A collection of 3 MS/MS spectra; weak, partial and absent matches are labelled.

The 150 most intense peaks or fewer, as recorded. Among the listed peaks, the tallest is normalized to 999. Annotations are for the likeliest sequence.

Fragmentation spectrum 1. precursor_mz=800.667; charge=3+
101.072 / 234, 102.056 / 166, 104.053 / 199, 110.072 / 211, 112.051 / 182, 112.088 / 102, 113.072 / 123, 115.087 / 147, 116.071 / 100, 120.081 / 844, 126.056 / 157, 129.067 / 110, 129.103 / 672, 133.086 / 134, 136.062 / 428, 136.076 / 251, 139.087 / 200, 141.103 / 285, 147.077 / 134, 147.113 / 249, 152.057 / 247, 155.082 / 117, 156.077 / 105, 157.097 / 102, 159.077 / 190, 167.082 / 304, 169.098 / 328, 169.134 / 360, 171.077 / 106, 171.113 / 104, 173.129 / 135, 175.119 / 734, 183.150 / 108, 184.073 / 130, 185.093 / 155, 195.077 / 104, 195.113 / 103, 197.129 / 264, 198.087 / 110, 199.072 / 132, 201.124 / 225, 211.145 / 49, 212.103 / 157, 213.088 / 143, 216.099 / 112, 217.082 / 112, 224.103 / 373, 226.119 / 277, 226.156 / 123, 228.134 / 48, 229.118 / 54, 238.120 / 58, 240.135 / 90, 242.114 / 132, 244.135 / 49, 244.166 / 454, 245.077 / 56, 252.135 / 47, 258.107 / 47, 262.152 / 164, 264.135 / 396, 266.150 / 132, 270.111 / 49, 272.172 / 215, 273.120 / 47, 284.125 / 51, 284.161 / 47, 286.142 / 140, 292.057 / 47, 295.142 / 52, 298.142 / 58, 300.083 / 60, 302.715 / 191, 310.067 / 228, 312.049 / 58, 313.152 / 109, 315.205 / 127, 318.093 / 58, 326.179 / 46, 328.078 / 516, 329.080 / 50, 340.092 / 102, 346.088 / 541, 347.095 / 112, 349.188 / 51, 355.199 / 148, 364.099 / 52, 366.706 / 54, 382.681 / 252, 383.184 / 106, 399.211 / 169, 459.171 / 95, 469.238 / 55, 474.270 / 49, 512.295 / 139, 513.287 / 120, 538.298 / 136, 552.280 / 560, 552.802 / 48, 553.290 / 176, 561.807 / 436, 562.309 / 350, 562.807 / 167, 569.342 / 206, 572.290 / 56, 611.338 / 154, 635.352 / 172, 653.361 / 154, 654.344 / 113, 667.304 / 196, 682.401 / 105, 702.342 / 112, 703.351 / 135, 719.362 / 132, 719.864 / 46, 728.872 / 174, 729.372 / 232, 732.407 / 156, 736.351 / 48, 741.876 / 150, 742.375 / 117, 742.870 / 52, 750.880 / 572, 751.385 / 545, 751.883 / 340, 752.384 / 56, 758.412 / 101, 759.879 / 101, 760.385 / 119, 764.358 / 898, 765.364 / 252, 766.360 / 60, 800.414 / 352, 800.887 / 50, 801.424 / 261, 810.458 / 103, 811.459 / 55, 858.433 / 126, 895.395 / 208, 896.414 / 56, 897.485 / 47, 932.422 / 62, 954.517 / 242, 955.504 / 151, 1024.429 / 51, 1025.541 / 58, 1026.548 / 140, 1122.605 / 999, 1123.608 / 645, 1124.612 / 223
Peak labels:
- 101.072: imm(Q)
- 102.056: imm(E)
- 104.053: imm(M)
- 112.088: imm(R-NH3)
- 120.081: imm(F)
- 159.077: b2
- 175.119: y1
- 226.119: y3++
- 242.114: b3-H3PO4
- 340.092: b3
- 355.199: b4-H3PO4
- 382.681: y6++
- 383.184: y6++ isotope
- 552.280: y4
- 667.304: y5
- 764.358: y6
- 765.364: y6 isotope
- 895.395: y7
- 1024.429: y8
Peptide candidates:
1) AST(ph)IQS(ph)PVKDTSEMPDTFER via the M+1 peak - speculative, 25%
2) ASTIQS(ph)PVKDTS(ph)EMPDTFER via the M+1 peak - speculative, 20%
3) ASTIQS(ph)PVKDT(ph)SEMPDTFER via the M+1 peak - speculative, 15%
4) AST(ph)IQSPVKDTS(ph)EMPDTFER via the M+1 peak - speculative, 10%
The fragments leave the site open.

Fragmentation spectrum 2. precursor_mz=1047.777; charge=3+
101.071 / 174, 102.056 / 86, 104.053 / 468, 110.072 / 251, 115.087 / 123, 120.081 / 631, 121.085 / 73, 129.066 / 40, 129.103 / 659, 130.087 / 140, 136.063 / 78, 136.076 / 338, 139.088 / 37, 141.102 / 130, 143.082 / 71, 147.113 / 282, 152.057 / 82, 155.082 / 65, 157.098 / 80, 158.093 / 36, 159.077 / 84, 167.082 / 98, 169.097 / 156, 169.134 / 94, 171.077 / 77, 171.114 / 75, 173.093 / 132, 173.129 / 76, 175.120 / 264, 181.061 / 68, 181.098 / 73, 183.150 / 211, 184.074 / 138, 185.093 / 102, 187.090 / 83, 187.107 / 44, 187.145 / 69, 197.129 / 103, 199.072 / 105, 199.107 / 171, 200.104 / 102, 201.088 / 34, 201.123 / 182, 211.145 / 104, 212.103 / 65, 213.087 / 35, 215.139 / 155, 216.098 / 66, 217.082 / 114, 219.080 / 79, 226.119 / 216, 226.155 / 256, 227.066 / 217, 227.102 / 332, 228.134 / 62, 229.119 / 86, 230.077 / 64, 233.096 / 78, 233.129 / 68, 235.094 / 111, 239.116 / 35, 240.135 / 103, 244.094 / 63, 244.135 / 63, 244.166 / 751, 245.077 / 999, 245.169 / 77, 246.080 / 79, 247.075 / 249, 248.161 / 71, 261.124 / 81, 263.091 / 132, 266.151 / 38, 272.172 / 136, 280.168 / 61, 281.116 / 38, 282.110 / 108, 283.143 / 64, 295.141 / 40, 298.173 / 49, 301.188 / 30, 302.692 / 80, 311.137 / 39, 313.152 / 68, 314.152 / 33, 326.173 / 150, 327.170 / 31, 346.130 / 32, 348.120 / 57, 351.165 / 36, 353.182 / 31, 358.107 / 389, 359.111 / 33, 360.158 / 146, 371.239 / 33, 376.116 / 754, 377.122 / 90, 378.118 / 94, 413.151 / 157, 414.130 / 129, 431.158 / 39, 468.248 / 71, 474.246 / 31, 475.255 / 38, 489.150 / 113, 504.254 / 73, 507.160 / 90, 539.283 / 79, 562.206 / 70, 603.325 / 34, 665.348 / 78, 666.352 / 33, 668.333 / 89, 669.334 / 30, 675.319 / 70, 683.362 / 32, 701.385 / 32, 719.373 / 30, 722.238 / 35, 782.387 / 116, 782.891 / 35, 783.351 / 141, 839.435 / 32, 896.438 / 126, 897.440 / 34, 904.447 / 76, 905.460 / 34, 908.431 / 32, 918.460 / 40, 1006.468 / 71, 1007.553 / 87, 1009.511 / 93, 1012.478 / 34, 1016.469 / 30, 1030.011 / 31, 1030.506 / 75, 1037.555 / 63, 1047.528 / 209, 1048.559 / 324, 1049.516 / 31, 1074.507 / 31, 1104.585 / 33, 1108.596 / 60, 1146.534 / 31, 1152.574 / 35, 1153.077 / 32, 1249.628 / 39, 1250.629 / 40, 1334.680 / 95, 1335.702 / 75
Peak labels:
- 101.071: imm(Q)
- 102.056: a1
- 104.053: imm(M)
- 110.072: imm(H)
- 120.081: imm(F)
- 121.085: imm(F) isotope
- 129.103: y1-H2O
- 130.087: y1-NH3
- 136.076: imm(Y)
- 147.113: y1
- 217.082: a2
- 226.155: y2-H2O
- 227.066: b2-H2O
- 244.166: y2
- 245.077: b2
- 245.169: y2 isotope
- 246.080: b2 isotope
- 348.120: a3
- 358.107: b3-H2O
- 359.111: b3-H2O isotope
- 376.116: b3
- 377.122: b3 isotope
- 378.118: internal-DMM
- 475.255: internal-PYLT
- 489.150: b4-H2O
- 507.160: b4
- 1152.574: y10
- 1249.628: y11
- 1250.629: y11 isotope
Peptide candidates:
1) EDMMMTGTSPYLTHQS(ph)PSFHSSSYIPK via the M+2 peak - speculative, 20%
2) EDMMMTGTSPYLTHQSPSFHS(ph)SSYIPK via the M+2 peak - speculative, 10%
3) EDMMMTGTSPYLTHQSPS(ph)FHSSSYIPK via the M+2 peak - speculative, 10%
4) EDMMMTGTSPYLTHQSPSFHSS(ph)SYIPK via the M+2 peak - speculative, 5%
The fragments leave the site open.

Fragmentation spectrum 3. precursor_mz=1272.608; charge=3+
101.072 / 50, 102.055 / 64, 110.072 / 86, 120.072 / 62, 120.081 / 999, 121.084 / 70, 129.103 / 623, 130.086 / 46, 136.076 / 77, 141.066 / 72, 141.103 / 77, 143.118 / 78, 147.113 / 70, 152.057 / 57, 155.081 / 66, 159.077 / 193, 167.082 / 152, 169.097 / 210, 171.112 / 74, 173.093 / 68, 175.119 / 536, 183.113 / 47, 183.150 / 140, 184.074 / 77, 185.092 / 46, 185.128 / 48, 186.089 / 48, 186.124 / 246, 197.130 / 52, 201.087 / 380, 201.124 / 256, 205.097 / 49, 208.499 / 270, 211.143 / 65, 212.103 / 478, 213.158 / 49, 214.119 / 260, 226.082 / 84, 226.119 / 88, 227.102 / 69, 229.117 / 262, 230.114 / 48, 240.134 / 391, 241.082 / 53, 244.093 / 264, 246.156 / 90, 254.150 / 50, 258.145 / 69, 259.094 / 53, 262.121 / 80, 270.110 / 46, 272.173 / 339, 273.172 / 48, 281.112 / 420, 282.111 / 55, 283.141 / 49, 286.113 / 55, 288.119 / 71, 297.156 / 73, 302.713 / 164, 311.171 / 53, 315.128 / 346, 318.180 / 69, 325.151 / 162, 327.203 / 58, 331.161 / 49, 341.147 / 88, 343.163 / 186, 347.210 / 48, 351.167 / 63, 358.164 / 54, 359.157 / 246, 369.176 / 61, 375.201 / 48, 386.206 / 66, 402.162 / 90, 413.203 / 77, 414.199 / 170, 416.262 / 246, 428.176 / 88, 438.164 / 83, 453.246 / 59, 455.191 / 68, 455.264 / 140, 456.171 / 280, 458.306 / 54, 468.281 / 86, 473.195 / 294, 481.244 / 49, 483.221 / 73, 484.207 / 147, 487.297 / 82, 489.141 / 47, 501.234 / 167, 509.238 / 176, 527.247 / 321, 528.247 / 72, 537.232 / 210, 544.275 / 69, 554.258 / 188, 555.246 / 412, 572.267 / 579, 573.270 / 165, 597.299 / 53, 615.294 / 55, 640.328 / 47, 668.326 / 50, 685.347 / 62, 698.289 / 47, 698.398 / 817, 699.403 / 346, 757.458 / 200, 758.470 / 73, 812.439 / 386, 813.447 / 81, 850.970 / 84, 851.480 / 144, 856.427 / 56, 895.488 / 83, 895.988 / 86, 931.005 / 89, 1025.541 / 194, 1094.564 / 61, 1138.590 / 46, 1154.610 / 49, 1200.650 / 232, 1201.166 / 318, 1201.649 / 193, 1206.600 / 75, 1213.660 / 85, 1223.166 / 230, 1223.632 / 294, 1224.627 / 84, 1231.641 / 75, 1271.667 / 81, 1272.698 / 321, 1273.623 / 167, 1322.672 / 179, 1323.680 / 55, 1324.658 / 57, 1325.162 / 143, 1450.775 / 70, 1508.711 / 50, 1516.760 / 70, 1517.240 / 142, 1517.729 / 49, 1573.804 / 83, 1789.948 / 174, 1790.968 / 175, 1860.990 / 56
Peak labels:
- 102.055: imm(E)
- 141.066: b2-H2O
- 159.077: b2
- 175.119: y1
- 212.103: b3-H2O
- 230.114: b3
- 246.156: y2
- 270.110: internal-SAE-H2O
- 283.141: internal-PNA
- 286.113: internal-NGN
- 288.119: internal-SAE
- 311.171: internal-VNP
- 315.128: internal-AEN
- 325.151: internal-ENV-H2O
- 327.203: internal-NVI
- 331.161: a4
- 341.147: b4-H2O
- 343.163: internal-ENV
- 359.157: b4
- 386.206: internal-NVAT
- 402.162: internal-SAEN
- 414.199: internal-AENV
- 416.262: y4
- 453.246: internal-PNAGL
- 455.191: b5-H2O
- 456.171: b5-NH3
- 468.281: internal-PLEK
- 473.195: b5
- 487.297: y5
- 544.275: a6
- 554.258: b6-H2O
- 555.246: b6-NH3
- 572.267: b6
- 573.270: b6 isotope
- 668.326: b7-NH3
- 685.347: b7
- 698.398: y7
- 699.403: y7 isotope
- 812.439: y8
- 813.447: y8 isotope
- 856.427: b9
- 895.488: y17-H3PO4++
- 895.988: y17-H3PO4++ isotope
- 931.005: y18-H3PO4++
- 1025.541: y10
- 1094.564: y11-H3PO4
- 1223.632: y12-H3PO4
- 1224.627: y12-H3PO4 isotope
- 1322.672: y13-H3PO4
- 1323.680: y13-H3PO4 isotope
- 1324.658: y25-H3PO4++
- 1325.162: y25-H3PO4++ isotope
- 1450.775: y14-H3PO4
- 1508.711: y28++
- 1516.760: y29-H3PO4++
- 1789.948: y17-H3PO4
- 1860.990: y18-H3PO4
Peptide candidates:
1) ASAENVINGNVATDEEIEAPLEKVES(ph)NVNPNAGLAR via the M+1 peak - firm, 99%
Cleavages seen: 15 of 35
Taxon: Neurospora crassa
Order not shown by the fragments: A1-S2, N10-S26, N27-V28, P30-N31, G33-L34

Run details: Species: Neurospora crassa. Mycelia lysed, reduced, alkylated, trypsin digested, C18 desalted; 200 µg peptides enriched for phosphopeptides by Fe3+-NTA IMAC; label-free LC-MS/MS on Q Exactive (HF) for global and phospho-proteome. The proteins underwent trypsin digestion.